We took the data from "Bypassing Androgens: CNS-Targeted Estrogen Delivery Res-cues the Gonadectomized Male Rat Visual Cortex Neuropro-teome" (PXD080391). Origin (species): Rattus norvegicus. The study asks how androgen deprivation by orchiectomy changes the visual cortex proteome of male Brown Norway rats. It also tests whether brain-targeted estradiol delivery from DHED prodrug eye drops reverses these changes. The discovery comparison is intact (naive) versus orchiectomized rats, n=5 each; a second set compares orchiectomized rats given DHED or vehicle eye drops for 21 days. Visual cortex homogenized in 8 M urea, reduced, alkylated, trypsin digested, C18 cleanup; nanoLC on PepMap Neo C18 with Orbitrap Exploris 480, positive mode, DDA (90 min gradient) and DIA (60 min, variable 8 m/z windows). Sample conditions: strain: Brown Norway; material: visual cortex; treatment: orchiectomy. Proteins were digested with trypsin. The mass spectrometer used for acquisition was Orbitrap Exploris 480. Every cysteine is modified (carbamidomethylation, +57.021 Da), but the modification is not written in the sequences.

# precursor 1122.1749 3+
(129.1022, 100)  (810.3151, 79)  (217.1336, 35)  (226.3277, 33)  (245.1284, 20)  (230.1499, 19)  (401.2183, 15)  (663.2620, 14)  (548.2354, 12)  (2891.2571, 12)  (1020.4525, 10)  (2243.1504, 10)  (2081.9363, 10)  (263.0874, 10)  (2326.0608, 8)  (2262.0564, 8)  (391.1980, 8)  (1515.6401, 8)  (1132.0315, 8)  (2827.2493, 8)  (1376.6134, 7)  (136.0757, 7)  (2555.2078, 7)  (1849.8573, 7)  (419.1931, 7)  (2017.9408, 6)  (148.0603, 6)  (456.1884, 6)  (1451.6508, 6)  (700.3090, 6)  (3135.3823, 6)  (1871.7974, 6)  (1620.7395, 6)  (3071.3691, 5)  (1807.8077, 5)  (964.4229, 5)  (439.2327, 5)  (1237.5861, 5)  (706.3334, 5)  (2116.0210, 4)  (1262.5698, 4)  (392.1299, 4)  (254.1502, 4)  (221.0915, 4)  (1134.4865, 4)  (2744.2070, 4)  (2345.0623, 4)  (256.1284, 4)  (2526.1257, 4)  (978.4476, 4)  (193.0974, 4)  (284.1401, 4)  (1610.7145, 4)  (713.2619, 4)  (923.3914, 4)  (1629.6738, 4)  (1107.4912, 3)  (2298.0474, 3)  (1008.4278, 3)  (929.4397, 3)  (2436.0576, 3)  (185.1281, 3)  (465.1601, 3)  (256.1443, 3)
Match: TKPFPWGDGNHTLFHNPHM[Oxidation]NPLPTGYEDE
Reliability: 99%
Modified residues: oxidation on M19 | Monoisotopic mass: 3363.5044 Da | Explained intensity: 45% | Cleavages seen: 14 of 28 | Precursor neutral mass: 3363.503 Da
Marked peaks:
810.32 → y7
230.15 → b2
663.26 → int(PTGYED)
548.24 → int(PTGYE)
2891.26 → y25
1020.45 → y9
263.09 → y2
1515.64 → y13
2827.25 → y25-CH4SO
136.08 → imm Y
2555.21 → b22
1849.86 → b16
419.19 → int(PTGY)
148.06 → y1
456.19 → int(PWGD)
1451.65 → y13-CH4SO
700.31 → int(PFPWGD)
3135.38 → y27
3071.37 → y27-CH4SO
1237.59 → b11
706.33 → int(PHM[Oxidation]NPL)
392.13 → y3
1134.49 → y10
2345.06 → b20
256.13 → int(PTG)
713.26 → y6
923.39 → y8
1629.67 → y14
1107.49 → b19-NH3²⁺
929.44 → b8
2436.06 → y21
465.16 → int(GYED)